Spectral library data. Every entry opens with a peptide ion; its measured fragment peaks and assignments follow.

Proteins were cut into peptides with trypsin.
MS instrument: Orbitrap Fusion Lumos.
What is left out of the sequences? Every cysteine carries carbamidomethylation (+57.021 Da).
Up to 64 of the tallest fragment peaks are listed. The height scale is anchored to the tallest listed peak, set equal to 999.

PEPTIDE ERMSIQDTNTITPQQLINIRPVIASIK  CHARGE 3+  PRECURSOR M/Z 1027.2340
178.279 104
178.284 201
226.119 164 int(PQ)
260.197 255 y2
269.124 68 b2-NH3
347.229 283 y3
354.177 305 int(PQQ)
418.266 213 y4
467.261 119 int(PQQL)
579.764 299 b10-H2O++
588.770 446 b10++
612.396 83 y11++
617.307 120 b5
636.306 108 b11-H2O++
686.830 108 b12-H2O++
687.330 117 b12-H2O++ isotope
695.835 336 b12++
715.928 104
727.472 112 y7
732.967 77 y13++
745.368 103 b6
837.013 96 y15-NH3++
845.523 892 y15++
860.393 542 b7
872.421 106 b15++
883.572 121 y8
896.046 283 y16++
920.454 68 b16-NH3++
929.463 72
961.441 124 b8
984.220 120 y26+++
996.658 94 y9
1012.897 158
1015.893 79
1021.233 288 p-H2O+++
1021.566 735 p-NH3+++
1075.484 228 b9
1110.646 95
1110.699 290 y10
1111.160 286
1158.519 167 b10-H2O
1176.532 340 b10
1177.118 187 b20++
1223.783 378 y11
1261.621 98 a11
1275.679 100
1289.615 464 b11
1331.722 175 b23++
1336.867 270 y12
1367.240 265 b24++
1372.653 206 b12-H2O
1390.663 999 b12
1401.750 208 b25-H2O++
1402.252 420 b25-NH3++
1410.756 452 b25++
1453.301 382
1465.929 178
1467.298 314 b26++
1476.804 103
1543.931 78
1615.774 70 b14
1673.017 105 y15-NH3
1690.037 819 y15
1791.084 251 y16
ID confidence: highly likely, 95%